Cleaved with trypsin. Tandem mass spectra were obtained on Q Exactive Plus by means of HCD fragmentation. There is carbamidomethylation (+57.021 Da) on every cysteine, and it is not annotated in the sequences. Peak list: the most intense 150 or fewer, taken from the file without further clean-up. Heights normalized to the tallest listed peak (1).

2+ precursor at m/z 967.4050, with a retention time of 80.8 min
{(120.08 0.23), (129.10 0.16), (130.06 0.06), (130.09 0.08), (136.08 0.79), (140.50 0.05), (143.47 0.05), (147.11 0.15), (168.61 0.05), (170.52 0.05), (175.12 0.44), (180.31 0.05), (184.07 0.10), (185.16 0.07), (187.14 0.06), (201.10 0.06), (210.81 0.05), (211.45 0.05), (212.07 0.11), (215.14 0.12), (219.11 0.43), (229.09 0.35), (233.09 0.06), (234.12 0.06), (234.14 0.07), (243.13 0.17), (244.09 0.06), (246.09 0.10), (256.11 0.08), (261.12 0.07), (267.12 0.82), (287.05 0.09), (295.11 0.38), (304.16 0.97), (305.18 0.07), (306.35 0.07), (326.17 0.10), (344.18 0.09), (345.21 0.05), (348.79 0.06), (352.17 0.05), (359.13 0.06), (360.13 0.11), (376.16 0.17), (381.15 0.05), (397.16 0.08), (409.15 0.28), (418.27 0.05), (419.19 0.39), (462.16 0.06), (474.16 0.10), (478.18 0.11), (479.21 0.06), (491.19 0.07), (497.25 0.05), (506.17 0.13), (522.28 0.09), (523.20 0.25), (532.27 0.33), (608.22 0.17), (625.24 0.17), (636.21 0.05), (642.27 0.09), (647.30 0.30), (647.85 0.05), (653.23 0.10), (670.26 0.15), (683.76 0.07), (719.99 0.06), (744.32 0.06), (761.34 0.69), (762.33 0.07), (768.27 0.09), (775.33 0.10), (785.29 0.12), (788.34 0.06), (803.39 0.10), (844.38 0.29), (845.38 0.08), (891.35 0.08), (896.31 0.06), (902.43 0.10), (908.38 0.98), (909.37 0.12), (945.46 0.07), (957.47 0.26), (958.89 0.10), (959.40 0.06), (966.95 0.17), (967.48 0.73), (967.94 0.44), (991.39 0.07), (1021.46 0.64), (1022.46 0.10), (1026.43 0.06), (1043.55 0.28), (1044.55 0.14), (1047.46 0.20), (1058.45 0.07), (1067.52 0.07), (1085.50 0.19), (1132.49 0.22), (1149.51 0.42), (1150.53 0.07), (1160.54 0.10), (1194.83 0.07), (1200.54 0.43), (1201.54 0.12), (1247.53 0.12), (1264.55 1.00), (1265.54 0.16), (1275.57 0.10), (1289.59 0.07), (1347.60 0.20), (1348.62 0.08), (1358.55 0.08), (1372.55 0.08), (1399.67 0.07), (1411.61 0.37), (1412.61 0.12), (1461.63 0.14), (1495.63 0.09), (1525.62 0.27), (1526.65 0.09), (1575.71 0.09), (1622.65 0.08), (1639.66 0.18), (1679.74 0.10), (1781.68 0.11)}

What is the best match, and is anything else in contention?
* YMNNFDQLM[Oxidation]NDLDER [99%]

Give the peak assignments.
120.08 [imm(F)], 136.08 [imm(Y)], 175.12 [y(1)], 201.10 [int NN-CO], 229.09 [int NN], 244.09 [int DQ], 246.09 [int MN], 261.12 [int LM[Oxidation]], 267.12 [a(2)], 295.11 [b(2)], 304.16 [y(2)], 360.13 [int MNN], 376.16 [int NNF], 381.15 [a(3)], 409.15 [b(3)], 419.19 [y(3)], 491.19 [int NNFD], 506.17 [b(4)-NH3], 523.20 [b(4)], 532.27 [y(4)], 642.27 [a(5)], 647.30 [y(5)], 653.23 [b(5)-NH3], 670.26 [b(5)], 744.32 [y(6)-NH3], 761.34 [y(6)], 768.27 [b(6)-NH3], 785.29 [b(6)], 844.38 [y(7)-CH4SO], 845.38 [y(7)-CH4SO isotope], 891.35 [y(7)-NH3], 896.31 [b(7)-NH3], 908.38 [y(7)], 909.37 [y(7) isotope], 957.47 [y(8)-CH4SO], 958.89 [precursor-NH3 2+], 1021.46 [y(8)], 1022.46 [y(8) isotope], 1026.43 [b(8)], 1132.49 [y(9)-NH3], 1149.51 [y(9)], 1200.54 [y(10)-CH4SO], 1201.54 [y(10)-CH4SO isotope], 1247.53 [y(10)-NH3], 1264.55 [y(10)], 1265.54 [y(10) isotope], 1411.61 [y(11)], 1412.61 [y(11) isotope], 1575.71 [y(13)-CH4SO], 1622.65 [y(13)-NH3]

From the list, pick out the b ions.
b2, b3, b4, b5, b6 and b8.

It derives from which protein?
1,4-alpha-glucan branching enzyme (AXG93_3873s1260, A0A176VHX8), residues 657 to 671; number of other genes with the same peptide: 1.